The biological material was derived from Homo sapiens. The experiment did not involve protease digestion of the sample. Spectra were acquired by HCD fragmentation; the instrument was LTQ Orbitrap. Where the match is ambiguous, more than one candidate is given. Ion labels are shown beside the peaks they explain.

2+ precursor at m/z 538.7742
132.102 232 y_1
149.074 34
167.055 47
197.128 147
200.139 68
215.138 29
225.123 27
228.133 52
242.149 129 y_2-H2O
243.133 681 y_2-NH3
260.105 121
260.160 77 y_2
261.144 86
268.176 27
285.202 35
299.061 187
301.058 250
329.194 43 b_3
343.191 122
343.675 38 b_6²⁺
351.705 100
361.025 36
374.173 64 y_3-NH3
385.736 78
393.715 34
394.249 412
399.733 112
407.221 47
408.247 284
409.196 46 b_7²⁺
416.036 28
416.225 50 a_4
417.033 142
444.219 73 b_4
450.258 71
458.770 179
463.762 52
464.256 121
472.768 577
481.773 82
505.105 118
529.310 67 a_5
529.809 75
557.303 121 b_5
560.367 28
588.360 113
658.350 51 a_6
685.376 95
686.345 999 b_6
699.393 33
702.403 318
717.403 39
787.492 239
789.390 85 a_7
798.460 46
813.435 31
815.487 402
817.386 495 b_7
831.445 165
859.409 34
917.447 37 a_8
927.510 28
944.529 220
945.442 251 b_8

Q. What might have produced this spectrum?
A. ARTDLEMQI (confidence 0.99)
Probable second peptide in the scan: KRFGVNIEI, 2+, precursor 538.32. Ions: y_2 261.144, b_2 285.202, b_5 588.360, b_6 702.403, b_7 815.487, b_8 944.529